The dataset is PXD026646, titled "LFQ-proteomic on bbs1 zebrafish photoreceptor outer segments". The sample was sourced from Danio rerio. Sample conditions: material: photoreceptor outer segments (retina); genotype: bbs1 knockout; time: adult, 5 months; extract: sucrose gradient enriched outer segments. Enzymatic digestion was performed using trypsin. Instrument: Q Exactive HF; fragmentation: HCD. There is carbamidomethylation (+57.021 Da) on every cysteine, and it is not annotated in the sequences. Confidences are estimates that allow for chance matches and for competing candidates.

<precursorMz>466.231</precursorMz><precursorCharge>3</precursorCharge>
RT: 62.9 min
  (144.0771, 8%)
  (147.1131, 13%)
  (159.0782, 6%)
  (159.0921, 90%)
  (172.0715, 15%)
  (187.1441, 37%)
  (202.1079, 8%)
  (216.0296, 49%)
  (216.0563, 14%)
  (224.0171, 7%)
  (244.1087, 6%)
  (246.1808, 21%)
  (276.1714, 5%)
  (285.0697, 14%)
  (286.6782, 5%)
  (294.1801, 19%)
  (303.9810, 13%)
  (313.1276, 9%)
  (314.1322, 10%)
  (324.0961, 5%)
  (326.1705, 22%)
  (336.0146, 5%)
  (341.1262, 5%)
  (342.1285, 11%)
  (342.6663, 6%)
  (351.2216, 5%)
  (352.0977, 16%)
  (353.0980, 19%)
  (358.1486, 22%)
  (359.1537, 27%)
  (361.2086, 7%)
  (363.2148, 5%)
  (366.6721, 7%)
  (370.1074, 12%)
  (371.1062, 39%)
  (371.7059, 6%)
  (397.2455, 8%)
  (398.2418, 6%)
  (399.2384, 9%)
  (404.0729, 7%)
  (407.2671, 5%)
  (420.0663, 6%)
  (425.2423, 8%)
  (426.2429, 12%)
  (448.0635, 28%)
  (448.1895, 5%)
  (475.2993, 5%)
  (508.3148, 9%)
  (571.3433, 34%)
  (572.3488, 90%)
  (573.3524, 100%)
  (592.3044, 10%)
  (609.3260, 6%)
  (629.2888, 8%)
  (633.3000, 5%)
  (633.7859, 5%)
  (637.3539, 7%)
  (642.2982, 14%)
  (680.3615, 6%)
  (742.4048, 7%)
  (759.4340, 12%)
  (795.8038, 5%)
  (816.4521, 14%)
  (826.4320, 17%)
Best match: IDRDEMETIFK (prob. 90%)
Formula: C60H97N15O21S; Explained intensity: 9%; Protein's organism: Danio rerio; Observed mass: 1395.671 Da; Stretches of unproven order: D2-E5
Identified fragments:
294.1801 → y2
642.2982 → y10^2
147.1131 → y1
508.3148 → y4
629.2888 → b5
637.3539 → y5
276.1714 → y2-18
633.3000 → y10-18^2
407.2671 → y3
633.7859 → y10-17^2